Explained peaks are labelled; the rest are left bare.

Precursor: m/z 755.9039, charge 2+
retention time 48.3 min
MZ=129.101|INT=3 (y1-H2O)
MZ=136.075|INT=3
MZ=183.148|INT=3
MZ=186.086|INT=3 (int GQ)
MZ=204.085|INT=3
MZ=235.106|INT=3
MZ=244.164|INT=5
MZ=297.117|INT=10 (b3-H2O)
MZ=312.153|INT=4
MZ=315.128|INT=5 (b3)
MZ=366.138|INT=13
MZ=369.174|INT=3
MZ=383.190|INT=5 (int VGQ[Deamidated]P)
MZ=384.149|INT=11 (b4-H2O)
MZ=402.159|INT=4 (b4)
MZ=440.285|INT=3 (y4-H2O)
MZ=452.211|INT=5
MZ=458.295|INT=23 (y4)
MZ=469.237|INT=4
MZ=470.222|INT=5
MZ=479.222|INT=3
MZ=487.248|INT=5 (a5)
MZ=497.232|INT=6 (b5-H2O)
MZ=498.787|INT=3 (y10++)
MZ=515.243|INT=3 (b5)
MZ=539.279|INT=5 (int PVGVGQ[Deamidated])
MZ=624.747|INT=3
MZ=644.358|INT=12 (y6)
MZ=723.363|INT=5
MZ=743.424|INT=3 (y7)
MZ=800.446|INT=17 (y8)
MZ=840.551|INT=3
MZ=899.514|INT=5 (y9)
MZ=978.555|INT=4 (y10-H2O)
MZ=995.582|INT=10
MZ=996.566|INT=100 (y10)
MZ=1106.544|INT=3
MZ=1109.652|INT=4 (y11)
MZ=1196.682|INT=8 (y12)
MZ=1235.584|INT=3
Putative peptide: EGQSLPVGVGQ[Deamidated]PTLK 98%
PTMs: deamidation on Q11
Calculated monoisotopic mass: 1509.8039 Da
Precursor error: -7.0 ppm
Intensity explained: 75%
Backbone bonds with an ion: 8 of 14
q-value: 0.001
Residues whose order the peaks leave open: E1-Q3, G10-Q11, P12-K15

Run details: The digest was prepared with trypsin. The instrument in this experiment was Orbitrap Fusion Lumos; ions were fragmented by HCD.